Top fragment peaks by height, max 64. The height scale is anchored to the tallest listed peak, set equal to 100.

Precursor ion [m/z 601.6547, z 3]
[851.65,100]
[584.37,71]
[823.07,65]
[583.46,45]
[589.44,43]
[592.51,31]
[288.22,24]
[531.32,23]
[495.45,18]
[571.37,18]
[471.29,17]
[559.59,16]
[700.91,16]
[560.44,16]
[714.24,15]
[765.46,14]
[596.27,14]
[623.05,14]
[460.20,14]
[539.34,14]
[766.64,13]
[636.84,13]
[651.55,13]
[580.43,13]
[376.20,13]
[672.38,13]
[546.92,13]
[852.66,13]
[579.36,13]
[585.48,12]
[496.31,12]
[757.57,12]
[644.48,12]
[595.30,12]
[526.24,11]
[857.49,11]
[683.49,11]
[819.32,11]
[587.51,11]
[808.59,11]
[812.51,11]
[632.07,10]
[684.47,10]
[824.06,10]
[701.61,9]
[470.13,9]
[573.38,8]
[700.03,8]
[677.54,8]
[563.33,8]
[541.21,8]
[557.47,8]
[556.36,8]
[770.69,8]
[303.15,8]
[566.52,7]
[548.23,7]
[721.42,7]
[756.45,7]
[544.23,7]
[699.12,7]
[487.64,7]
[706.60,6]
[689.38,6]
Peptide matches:
- TTAEKDEALSLIAN[Deamidated]GLR (0.95)
Molecular formula: C76H131N21O29 | Monoisotopic mass: 1801.9422 Da | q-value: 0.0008 | Species: Bacillus subtilis | Precursor neutral mass: 1801.942 Da
Ion assignments:
y2 288.22
y4 460.20
y5 or b5 531.32
y11^2 579.36
b11^2 580.43
y12^2 or b12^2 636.84
y6 644.48
b13^2 672.38
y13^2 700.91
y14-H2O^2 756.45
y7 757.57
y14^2 765.46
y16^2 851.65

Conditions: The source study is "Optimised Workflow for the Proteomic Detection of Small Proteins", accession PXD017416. The sample was obtained from Bacillus subtilis subsp. subtilis str. 168. Sample details: strain: 168 trp+; material: cells; extract: trypsin digest; method: LTQ Orbitrap Elite, CID. Enzymatic digestion was performed using trypsin. Dissociation method: CID. Low-resolution MS/MS; allow 0.5 m/z on fragment masses.